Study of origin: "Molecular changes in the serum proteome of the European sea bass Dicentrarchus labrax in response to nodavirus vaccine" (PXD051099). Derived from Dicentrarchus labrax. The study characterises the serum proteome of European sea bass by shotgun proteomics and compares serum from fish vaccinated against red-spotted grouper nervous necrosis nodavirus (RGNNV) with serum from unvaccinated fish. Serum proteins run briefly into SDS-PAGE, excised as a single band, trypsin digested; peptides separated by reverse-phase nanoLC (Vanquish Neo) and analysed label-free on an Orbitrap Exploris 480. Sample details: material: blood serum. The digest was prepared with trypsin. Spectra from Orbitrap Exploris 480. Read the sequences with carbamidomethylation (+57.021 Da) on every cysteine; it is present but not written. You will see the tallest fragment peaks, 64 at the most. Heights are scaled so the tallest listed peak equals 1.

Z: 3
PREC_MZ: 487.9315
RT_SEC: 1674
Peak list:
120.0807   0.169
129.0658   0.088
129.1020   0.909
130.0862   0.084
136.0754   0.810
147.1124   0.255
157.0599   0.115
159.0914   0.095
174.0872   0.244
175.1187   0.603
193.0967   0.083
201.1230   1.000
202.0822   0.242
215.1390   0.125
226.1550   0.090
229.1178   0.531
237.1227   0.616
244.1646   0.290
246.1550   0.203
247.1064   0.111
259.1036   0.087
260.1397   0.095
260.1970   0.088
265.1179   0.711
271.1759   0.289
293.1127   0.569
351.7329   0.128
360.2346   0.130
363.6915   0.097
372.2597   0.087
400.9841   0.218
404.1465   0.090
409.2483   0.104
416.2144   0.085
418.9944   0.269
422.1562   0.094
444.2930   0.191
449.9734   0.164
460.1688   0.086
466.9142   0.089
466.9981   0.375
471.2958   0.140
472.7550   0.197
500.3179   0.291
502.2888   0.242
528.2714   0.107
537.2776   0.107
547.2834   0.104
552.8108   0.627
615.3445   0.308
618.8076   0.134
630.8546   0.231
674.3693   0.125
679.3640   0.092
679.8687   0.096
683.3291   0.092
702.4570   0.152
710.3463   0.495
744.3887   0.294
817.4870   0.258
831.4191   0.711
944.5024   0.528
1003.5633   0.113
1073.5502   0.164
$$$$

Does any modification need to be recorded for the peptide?
No, none.

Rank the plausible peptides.
NSGVTWDTLKGKR (near certain, 99%)

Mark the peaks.
159.0914: imm. W; 174.0872: a2; 175.1187: y1; 202.0822: b2; 259.1036: b3; 351.7329: y6(2+); 360.2346: y3; 409.2483: y7(2+); 502.2888: y8(2+); 552.8108: y9(2+); 630.8546: y11(2+); 674.3693: y12(2+); 702.4570: y6; 817.4870: y7; 1003.5633: y8
Likely also present: VEYELSEDGAKPK (3+), giving 147.1124: y1; 229.1178: b2; 244.1646: y2; 372.2597: y3; 500.3179: y5; 615.3445: y6; 744.3887: y7; 831.4191: y8; 944.5024: y9; 1073.5502: y10